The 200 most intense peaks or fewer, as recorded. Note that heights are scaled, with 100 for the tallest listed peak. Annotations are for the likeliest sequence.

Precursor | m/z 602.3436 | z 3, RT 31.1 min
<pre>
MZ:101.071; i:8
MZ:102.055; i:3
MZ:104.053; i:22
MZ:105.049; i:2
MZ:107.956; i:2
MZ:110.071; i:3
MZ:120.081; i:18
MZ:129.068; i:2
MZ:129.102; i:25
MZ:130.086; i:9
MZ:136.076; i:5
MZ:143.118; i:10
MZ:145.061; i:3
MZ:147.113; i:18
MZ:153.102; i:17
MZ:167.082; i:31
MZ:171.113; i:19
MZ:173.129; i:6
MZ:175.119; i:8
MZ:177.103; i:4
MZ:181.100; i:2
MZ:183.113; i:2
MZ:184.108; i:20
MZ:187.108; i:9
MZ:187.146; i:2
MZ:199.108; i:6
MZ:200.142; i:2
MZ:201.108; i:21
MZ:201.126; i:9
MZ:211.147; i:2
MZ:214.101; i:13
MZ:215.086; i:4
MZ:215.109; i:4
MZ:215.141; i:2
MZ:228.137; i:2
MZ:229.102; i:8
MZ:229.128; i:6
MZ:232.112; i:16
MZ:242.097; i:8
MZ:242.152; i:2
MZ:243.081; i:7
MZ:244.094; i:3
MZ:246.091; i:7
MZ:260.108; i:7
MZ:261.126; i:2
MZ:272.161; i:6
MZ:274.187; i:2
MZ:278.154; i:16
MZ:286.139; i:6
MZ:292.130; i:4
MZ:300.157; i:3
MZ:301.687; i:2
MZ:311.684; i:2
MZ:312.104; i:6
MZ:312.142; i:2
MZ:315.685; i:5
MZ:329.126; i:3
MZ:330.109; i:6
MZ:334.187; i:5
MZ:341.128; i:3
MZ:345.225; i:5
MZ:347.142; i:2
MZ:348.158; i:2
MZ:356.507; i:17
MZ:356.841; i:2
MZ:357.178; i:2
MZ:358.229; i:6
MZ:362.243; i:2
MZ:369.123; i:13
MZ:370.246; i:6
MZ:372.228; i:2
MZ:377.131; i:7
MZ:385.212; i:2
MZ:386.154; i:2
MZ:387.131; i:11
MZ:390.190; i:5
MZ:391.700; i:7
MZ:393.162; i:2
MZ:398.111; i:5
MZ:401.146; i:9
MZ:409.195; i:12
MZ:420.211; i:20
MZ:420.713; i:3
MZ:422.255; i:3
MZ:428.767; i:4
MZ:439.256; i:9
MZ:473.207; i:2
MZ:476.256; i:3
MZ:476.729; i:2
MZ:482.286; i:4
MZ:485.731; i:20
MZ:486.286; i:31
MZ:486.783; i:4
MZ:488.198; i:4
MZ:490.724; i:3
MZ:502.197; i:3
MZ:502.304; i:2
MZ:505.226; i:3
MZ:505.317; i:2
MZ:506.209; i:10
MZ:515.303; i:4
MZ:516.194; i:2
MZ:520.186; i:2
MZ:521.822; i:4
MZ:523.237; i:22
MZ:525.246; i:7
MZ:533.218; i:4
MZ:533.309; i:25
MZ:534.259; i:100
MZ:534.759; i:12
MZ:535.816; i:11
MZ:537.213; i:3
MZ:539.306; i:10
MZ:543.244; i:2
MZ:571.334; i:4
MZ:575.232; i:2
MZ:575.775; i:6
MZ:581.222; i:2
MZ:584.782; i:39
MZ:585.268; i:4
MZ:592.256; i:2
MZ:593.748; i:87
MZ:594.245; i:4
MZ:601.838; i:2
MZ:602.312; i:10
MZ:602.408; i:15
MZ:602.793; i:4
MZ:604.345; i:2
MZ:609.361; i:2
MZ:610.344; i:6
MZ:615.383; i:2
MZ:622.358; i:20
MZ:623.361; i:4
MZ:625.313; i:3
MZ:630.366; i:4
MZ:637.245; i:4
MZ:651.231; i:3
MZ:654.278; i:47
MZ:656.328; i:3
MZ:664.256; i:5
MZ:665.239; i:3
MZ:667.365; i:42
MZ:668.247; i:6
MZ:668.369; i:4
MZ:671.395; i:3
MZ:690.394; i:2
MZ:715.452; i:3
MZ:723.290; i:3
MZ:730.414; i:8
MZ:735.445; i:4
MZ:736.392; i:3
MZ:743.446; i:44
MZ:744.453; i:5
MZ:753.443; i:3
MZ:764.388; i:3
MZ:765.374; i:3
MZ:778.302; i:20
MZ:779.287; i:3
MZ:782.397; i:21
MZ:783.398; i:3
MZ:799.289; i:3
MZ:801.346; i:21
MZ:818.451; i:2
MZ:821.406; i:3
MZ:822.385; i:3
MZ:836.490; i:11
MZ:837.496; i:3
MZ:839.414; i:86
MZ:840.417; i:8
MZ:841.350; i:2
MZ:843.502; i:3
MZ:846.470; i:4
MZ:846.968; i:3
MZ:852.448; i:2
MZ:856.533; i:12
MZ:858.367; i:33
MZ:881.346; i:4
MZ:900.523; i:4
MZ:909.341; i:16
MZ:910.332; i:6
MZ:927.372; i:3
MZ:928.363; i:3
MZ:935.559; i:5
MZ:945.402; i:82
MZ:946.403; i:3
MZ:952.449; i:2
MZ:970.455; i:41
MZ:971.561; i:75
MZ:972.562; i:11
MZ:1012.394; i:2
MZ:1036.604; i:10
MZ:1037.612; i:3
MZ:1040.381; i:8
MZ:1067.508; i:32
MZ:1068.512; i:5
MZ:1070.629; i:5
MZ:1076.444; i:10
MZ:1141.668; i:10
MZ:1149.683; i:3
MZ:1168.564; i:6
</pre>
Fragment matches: 147.113 is y(1)+ +K; 362.243 is y(3)+ +SK; 622.358 is y(5)+ +PY; 311.684 is y(5)++; 735.445 is y(6)+ +L; 836.490 is y(7)+ +T; 935.559 is y(8)+ +V; 1036.604 is y(9)+ +T; 1149.683 is y(10)+ +L; 753.443 is y(13)++ +LNE; 846.470 is y(15)++ +GE; 171.113 is b(2)+ +IG; 300.157 is b(3)+ +E; 656.328 is b(6)+ +LNE; 129.102 is y(1)-H2O+; 130.086 is y(1)-NH3+; 604.345 is y(5)-H2O+; 153.102 is b(2)-H2O+; 852.448 is b(8)-H2O+; 143.118 is a(2)+; 272.161 is a(3)+; 102.055 is E immonium; 136.076 is Y immonium; 623.361 is y(5)+ isotope; 837.496 is y(7)+ isotope; 846.968 is y(15)++ isotope; 1037.612 is y(9)+ isotope
Proposed peptide: IGELNELTVTLPYSKK
Confidence in the match: fairly high
Modifications: none
Error: +6.0 ppm
Bond coverage: 11 of 15
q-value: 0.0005
Protein: ATP/GTP-binding site motif A (P-loop) (MMP0755, Q6LZ74)
Protein's organism: Methanococcus maripaludis
Order taken from the database: L4-E6, P12-Y13, S14-K15
Apparently also in the isolation window: QMSGFMNMMK/2 at m/z 602.76, with 260.108 is b(2)+; 278.154 is y(2)+; 347.142 is b(3)+; 409.195 is y(3)+; 523.237 is y(4)+; 654.278 is y(5)+; 801.346 is y(6)+; 858.367 is y(7)+; 945.402 is y(8)+; 1076.444 is y(9)+

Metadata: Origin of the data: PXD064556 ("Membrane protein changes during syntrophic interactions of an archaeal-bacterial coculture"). Species in the dataset: Nitratidesulfovibrio vulgaris str. Hildenborough and Methanococcus maripaludis S2. Experimental condition: treatment: monoculture; material: whole cells; medium: CCMA medium, anaerobic, 37 °C; time: stationary phase. Digestion protease: trypsin. Acquisition details: instrument Orbitrap Exploris 480, fragmentation HCD.